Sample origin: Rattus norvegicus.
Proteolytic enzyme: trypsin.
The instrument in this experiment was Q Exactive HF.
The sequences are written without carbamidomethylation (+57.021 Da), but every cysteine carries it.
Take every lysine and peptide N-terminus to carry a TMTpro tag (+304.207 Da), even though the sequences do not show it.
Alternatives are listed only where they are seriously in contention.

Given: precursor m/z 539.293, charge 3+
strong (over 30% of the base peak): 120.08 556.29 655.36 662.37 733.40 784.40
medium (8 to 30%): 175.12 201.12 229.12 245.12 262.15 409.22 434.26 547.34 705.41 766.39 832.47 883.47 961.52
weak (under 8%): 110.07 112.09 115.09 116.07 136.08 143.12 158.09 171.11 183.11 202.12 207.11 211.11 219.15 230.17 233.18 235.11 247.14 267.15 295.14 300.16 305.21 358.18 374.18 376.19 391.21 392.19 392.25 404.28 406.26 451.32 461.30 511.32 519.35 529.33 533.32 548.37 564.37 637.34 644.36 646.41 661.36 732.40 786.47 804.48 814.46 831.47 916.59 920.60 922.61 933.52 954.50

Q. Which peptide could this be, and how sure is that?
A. ELDAVEVFFSR - confident

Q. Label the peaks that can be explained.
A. 112.09 -> imm(R-NH3) | 120.08 -> imm(F) | 143.12 -> int(AV-CO) | 158.09 -> y1-NH3 | 171.11 -> int(AV) | 175.12 -> y1 | 201.12 -> int(LD-CO) | 207.11 -> int(FS-CO) | 219.15 -> int(VF-CO) | 229.12 -> int(LD) | 235.11 -> int(FS) | 245.12 -> y2-NH3 | 247.14 -> int(VF) | 262.15 -> y2 | 267.15 -> int(FF-CO) | 295.14 -> int(FF) | 300.16 -> int(LDA) | 305.21 -> intact tag | 358.18 -> int(EVF-H2O) | 376.19 -> int(EVF) | 391.21 -> y3-H2O | 392.19 -> y3-NH3 | 406.26 -> a1 | 409.22 -> y3 | 434.26 -> b1 | 519.35 -> a2 | 529.33 -> b2-H2O | 547.34 -> b2 | 556.29 -> y4 | 637.34 -> y5-H2O | 644.36 -> b3-H2O | 655.36 -> y5 | 662.37 -> b3 | 705.41 -> a4 | 733.40 -> b4 | 766.39 -> y6-H2O | 784.40 -> y6 | 804.48 -> a5 | 814.46 -> b5-H2O | 832.47 -> b5 | 883.47 -> y7 | 933.52 -> a6 | 954.50 -> y8 | 961.52 -> b6

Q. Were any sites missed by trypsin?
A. No site was missed.

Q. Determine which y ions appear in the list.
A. y1, y2, y3, y4, y5, y6, y7 and y8.